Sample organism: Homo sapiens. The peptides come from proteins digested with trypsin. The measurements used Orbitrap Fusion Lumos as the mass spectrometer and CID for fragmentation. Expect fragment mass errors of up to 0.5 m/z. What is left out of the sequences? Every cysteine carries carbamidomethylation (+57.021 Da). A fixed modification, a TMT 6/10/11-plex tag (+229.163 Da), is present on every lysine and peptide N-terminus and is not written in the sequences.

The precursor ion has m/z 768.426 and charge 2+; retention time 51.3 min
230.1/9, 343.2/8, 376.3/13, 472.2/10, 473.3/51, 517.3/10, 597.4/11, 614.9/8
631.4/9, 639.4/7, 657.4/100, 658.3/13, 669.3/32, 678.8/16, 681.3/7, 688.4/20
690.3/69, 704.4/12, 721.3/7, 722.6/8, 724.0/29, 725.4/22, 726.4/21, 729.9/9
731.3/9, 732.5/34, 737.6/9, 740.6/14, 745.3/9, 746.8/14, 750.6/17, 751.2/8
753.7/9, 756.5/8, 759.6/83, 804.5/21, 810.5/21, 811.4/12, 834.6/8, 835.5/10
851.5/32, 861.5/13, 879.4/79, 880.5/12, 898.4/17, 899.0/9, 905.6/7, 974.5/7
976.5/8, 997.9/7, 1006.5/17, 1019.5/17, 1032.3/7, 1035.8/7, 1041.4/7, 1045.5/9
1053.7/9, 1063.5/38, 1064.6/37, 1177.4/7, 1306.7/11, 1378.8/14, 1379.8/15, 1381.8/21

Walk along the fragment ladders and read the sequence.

The neutral mass of the precursor (m/z 768.426, 2+) is 1534.837 Da.

y ladder, starting at 19.018 for water plus a proton, read from the C-terminus:
y1 376.3: +357.3 = K(+229.16)
y2 473.3: +97.0 = P
y4 657.4: +184.1 = a mass that would fit A + L/I, or P + S
y5 804.5: +147.1 = F
y6 905.6: +101.1 = T
y7 1019.5: +113.9 = N
Delta mass, final y ion to intact peptide (MH+): 516.3 = a mass that would fit M + R, or T + W, after taking off the terminal +229.16

From the N-terminus, the b series, with one proton (1.007) as its origin:
b? 517.3: +516.3 = a mass that would fit M + R, or T + W, after taking off the terminal +229.16
b? 631.4: +114.1 = N
b? 732.5: +101.1 = T
b? 879.4: +146.9 = F
b? 976.5: +97.1 = P
b? 1063.5: +87.0 = S
What remains between the final b ion and the whole peptide (MH+, less water)? 454.3 = a mass that would fit K(+229.16) + P

Partial sequence: {516.3}NTFPSPK.

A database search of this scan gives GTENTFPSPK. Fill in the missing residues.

516.3 = [TMT6plex]-GTE (calculated 516.275)
Peptide mass: 1534.840 Da (calculated).

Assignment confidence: almost certain
Ion assignments:
ion	m/z
y1	376.3
y2	473.3
b3	517.3
b4	631.4
y4-H2O	639.4
y4	657.4
y4 iso1	658.3
a5	704.4
b5	732.5
parent-H2O++	759.6
y5	804.5
a6	851.5
b6	879.4
b6 iso1	880.5
y6	905.6
b7	976.5
y7	1019.5
b8-H2O	1045.5
b8	1063.5